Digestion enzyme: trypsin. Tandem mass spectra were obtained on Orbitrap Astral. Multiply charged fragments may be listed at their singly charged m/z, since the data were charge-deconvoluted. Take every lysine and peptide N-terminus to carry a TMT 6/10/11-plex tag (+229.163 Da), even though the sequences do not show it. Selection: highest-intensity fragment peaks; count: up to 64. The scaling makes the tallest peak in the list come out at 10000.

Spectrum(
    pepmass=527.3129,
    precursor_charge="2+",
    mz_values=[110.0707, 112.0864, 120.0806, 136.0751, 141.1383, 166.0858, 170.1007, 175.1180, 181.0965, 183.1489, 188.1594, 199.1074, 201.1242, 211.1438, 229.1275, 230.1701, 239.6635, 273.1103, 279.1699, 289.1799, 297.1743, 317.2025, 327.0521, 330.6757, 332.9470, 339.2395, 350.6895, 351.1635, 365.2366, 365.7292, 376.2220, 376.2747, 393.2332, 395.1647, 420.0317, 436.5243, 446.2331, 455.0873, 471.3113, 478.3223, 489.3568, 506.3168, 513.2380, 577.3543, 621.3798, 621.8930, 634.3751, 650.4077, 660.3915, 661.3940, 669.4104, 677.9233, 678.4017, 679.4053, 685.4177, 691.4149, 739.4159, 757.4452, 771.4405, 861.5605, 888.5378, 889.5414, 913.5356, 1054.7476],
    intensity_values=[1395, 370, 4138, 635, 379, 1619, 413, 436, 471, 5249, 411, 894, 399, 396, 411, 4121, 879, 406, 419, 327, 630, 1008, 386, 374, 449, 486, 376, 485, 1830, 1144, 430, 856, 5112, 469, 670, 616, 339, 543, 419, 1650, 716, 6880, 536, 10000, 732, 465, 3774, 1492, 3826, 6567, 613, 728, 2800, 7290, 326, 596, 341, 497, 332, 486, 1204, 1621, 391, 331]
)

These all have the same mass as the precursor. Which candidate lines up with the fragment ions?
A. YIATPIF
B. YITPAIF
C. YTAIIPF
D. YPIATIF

A

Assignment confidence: firm
Annotated peaks:
b3: 577.3543
b2: 506.3168
y6: 661.3940
internal PI-CO: 183.1489
b1: 393.2332
F immonium: 120.0806
cleaved tag: 230.1701
b4-H2O: 660.3915
b4: 678.4017
a1: 365.2366
a2: 478.3223
y1: 166.0858
a4: 650.4077
b6: 888.5378
internal TP: 199.1074
Y immonium: 136.0751
b5-H2O: 757.4452
internal TP-H2O: 181.0965
y3: 376.2220
y2: 279.1699
internal PI: 211.1438